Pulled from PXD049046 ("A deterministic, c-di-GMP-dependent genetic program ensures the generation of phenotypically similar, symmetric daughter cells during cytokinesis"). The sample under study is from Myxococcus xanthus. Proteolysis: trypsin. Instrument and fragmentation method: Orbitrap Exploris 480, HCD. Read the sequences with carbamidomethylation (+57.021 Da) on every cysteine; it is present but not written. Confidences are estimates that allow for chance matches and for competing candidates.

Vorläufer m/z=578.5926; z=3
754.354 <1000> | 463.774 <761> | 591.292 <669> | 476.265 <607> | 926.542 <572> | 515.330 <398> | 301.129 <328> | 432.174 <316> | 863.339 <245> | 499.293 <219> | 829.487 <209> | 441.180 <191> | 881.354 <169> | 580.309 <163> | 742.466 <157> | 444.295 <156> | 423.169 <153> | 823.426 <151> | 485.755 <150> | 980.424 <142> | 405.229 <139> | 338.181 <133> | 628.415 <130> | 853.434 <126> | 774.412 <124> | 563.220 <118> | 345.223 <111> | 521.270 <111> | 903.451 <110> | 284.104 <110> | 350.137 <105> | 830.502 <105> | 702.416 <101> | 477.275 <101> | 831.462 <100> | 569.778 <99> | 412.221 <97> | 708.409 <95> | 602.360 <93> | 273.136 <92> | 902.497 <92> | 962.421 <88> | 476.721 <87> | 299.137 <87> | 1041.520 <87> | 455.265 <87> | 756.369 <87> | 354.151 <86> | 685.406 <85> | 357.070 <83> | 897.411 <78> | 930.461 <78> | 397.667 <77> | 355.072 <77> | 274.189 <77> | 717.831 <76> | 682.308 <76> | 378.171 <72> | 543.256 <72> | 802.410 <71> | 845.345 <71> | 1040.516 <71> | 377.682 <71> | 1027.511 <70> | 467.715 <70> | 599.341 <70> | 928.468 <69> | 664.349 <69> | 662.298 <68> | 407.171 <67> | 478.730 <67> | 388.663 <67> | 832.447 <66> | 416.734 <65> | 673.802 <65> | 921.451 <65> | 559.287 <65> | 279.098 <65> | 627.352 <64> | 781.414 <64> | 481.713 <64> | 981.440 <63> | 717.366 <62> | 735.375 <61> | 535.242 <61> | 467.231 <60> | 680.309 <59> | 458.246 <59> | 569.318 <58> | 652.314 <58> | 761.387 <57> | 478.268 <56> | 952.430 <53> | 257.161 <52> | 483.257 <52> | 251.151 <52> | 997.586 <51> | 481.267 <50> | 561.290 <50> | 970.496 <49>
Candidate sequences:
* YHPHGDSSVYDAMVR: 0.99
Formula: C75H108N22O24S
Calculated mass: 1732.7628 Da
Error: -3.9 ppm
Share of listed intensity explained: 37%
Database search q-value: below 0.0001
Source protein: DNA gyrase subunit A (gyrA, A0A7Y4MRZ6)
Residues: 108-122
Neutral mass: 1732.756 Da
Annotated peaks: 274.189 (y2); 405.229 (y3); 476.265 (y4); 591.292 (y5); 754.354 (y6); 377.682 (y6²⁺); 853.434 (y7); 301.129 (b2); 535.242 (b4); 354.151 (b6²⁺); 397.667 (b7²⁺); 881.354 (b8); 441.180 (b8²⁺); 980.424 (b9); 257.161 (y2-NH3); 388.663 (b7-H2O²⁺); 863.339 (b8-H2O); 432.174 (b8-H2O²⁺); 962.421 (b9-H2O); 481.713 (b9-H2O²⁺); 273.136 (a2); 952.430 (a9); 350.137 (internal-YDA); 407.171 (internal-PHGD)
Probably mixed in: GTAPSNLAVIGR/2 at m/z 578.33, with 345.223 (y3); 444.295 (y4); 515.330 (y5); 628.415 (y6); 829.487 (y8); 926.542 (y9); 997.586 (y10)